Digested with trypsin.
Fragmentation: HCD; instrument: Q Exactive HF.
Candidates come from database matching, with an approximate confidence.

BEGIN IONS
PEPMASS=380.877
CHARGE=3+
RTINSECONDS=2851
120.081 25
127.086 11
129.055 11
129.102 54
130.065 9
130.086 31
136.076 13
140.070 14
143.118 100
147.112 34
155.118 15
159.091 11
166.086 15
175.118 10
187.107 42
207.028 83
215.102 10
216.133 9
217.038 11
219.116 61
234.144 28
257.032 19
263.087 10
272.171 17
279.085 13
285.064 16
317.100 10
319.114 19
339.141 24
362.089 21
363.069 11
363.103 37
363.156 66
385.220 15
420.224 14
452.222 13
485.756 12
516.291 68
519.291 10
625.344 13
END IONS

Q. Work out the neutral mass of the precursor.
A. It is 1139.609 Da, since (m/z − 1.00728) × 3 gives that value.

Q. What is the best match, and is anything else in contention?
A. GLSNHLVWSK (99%)

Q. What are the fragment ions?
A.
129.102 y1-H2O
130.086 y1-NH3
143.118 a2
147.112 y1
159.091 immonium W
216.133 y2-H2O
234.144 y2
339.141 internal-SNH
385.220 y6²⁺
420.224 y3
452.222 internal-LSNH
485.756 y8²⁺
519.291 y4